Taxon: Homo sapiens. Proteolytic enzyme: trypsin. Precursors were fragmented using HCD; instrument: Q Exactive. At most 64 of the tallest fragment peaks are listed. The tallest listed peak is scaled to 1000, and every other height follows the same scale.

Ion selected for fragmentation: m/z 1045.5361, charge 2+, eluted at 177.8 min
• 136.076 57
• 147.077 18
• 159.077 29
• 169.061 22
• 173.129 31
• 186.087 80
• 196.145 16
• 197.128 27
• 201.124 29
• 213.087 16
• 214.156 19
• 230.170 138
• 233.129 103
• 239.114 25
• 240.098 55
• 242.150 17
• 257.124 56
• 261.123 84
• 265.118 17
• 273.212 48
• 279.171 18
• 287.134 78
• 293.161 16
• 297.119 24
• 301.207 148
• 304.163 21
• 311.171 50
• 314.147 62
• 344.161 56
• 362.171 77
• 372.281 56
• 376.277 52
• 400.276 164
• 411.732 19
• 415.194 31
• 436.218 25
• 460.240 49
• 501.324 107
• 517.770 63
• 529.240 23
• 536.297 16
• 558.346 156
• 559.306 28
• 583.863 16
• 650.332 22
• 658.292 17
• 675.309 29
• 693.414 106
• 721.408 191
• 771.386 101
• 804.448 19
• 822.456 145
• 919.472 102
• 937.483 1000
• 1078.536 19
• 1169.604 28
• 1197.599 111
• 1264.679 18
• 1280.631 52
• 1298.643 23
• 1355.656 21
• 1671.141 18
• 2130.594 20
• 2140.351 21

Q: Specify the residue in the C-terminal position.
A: Phenylalanine [F].

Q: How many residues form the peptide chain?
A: It contains 17 residues.

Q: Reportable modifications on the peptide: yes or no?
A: Yes, the peptide is modified: a TMT 6/10/11-plex tag on the N-terminus.

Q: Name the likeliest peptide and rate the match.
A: [+229.1629]-AVTGYTDPYTGQQISLF (confident)

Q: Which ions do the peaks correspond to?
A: 136.076 -> immonium Y | 159.077 -> int TG | 173.129 -> int VT-CO | 186.087 -> int GQ | 201.124 -> int VT | 213.087 -> int DP | 214.156 -> int QI-CO | 230.170 -> cleaved tag | 233.129 -> int PY-CO | 242.150 -> int QI | 257.124 -> int QQ | 261.123 -> int PY | 265.118 -> int YT | 273.212 -> a1+ | 279.171 -> y2+ | 287.134 -> int TGQ | 301.207 -> b1+ | 314.147 -> int GQQ | 344.161 -> int PYT-H2O | 362.171 -> int PYT | 372.281 -> a2+ | 400.276 -> b2+ | 415.194 -> int TGQQ | 501.324 -> b3+ | 558.346 -> b4+ | 675.309 -> int PYTGQQ | 693.414 -> a5+ | 721.408 -> b5+ | 804.448 -> b6-H2O+ | 822.456 -> b6+ | 919.472 -> b7-H2O+ | 937.483 -> b7+ | 1169.604 -> a9+ | 1197.599 -> b9+ | 1280.631 -> b10-H2O+ | 1298.643 -> b10+ | 1355.656 -> b11+

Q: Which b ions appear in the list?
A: b1, b2, b3, b4, b5, b6, b7, b9, b10 and b11.

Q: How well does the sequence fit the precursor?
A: Theoretical m/z 1045.5358; mass error +0.3 ppm.